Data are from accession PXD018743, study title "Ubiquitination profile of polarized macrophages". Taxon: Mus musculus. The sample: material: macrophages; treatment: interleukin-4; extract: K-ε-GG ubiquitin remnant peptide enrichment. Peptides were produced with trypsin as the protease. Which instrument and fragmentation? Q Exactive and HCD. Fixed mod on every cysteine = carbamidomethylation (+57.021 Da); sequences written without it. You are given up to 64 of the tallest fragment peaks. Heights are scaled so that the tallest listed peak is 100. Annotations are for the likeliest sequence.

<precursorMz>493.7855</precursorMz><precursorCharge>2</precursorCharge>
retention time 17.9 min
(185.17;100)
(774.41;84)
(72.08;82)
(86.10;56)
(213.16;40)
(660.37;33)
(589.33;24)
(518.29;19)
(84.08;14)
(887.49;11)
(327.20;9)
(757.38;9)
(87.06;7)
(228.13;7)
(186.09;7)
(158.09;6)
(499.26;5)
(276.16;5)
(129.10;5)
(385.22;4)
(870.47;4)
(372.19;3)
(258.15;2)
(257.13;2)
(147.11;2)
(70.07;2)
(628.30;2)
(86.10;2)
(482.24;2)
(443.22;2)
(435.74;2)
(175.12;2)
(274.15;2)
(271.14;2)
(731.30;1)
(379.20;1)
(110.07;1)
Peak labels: 147.11: y1+; 276.16: y2+; 518.29: y3+; 589.33: y4+; 660.37: y5+; 774.41: y6+; 887.49: y7+; 213.16: b2+; 327.20: b3+; 129.10: y1-H2O+; 258.15: y2-H2O+; 757.38: y6-NH3+; 379.20: y6-NH3++; 870.47: y7-NH3+; 435.74: y7-NH3++; 185.17: a2+; 158.09: internal NA-CO; 186.09: internal NA; 228.13: internal LN; 257.13: internal NAA; 372.19: internal K[+114.0429]E; 385.22: internal AAK[+114.0429]; 443.22: internal AK[+114.0429]E; 499.26: internal NAAK[+114.0429]; 72.08: immonium V; 84.08: immonium K-NH3; 86.10: immonium L/I; 87.06: immonium N
Top hit: VLNAAK[+114.0429]EK (prob. 0.99)
Modified residues: a diglycine remnant of ubiquitin on K6 | Precursor error: +0.8 ppm | Cleavages seen: 7 of 7 | Species: Mus musculus | Observed mass: 985.556 Da | Stretches of unproven order: none